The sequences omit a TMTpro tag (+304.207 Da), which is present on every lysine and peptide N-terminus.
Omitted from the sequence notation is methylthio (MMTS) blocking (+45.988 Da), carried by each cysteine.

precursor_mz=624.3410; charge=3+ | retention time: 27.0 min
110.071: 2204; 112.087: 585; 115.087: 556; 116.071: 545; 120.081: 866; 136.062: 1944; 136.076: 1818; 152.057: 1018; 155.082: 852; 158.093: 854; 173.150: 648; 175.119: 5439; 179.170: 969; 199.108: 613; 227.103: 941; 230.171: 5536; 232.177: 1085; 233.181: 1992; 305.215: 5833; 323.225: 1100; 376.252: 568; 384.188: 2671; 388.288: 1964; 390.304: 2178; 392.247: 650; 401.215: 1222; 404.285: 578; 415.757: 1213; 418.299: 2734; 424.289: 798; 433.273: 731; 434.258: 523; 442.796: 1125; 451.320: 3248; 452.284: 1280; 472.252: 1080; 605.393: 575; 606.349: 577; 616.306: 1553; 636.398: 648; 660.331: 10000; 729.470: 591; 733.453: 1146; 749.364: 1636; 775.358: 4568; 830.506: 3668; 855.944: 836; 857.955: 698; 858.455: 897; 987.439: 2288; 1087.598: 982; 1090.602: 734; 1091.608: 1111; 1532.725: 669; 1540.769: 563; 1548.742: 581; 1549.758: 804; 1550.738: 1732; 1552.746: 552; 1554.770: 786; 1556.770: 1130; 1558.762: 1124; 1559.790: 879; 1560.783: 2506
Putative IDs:
* FKPDDGTTPER | 0.99
Calculated mass: 1870.0082 Da
Explained intensity: 37%
Protein's organism: Homo sapiens
Measured neutral mass: 1870.001 Da
Residues whose order the peaks leave open: P3-D4, G6-T8, P9-E10
Peak annotations: 112.087 (imm. R-NH3) | 120.081 (imm. F) | 158.093 (y1-NH3) | 175.119 (y1) | 305.215 (tag ion) | 384.188 (y3-NH3) | 401.215 (y3) | 424.289 (a1) | 442.796 (b2++) | 452.284 (b1) | 606.349 (b5++) | 660.331 (y6) | 775.358 (y7) | 987.439 (y9)

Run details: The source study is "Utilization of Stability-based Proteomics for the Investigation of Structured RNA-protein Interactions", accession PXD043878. Sampled organism(s): Homo sapiens. Conditions of this sample: strain: LNCaP; material: nuclear lysate. The digestion used trypsin. Fragment spectra were generated by HCD and measured on Orbitrap Exploris 480.